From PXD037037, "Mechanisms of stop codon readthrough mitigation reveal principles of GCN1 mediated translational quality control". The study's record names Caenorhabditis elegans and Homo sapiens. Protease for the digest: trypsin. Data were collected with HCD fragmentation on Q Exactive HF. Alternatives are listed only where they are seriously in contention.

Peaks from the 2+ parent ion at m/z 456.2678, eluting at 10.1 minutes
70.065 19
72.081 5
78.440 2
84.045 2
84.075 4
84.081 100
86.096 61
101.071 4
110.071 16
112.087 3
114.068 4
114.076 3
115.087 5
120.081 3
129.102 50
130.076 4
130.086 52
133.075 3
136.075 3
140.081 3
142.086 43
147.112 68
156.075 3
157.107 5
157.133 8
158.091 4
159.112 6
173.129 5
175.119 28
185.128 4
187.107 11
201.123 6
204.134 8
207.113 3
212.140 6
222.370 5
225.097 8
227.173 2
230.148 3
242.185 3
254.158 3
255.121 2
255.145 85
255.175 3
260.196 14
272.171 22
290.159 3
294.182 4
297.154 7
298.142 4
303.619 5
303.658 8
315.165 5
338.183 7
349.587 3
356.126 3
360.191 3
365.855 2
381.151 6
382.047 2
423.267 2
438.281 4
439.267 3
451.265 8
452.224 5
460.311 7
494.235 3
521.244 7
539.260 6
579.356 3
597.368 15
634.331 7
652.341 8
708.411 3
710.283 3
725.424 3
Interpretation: K(+58.01)QHSLLK, probability 75%
Peak annotations: 84.045 = immonium Q-NH3, 84.081 = immonium K-NH3, 86.096 = immonium L/I, 101.071 = immonium Q, 110.071 = immonium H, 129.102 = y1-H2O, 130.086 = y1-NH3, 147.112 = y1, 159.112 = a1, 242.185 = y2-H2O, 260.196 = y2, 297.154 = b2-H2O, 298.142 = b2-NH3, 315.165 = b2, 338.183 = internal HSL, 451.265 = internal HSLL, 452.224 = b3, 460.311 = y4, 521.244 = b4-H2O, 539.260 = b4, 579.356 = y5-H2O, 597.368 = y5, 634.331 = b5-H2O, 652.341 = b5, 725.424 = y6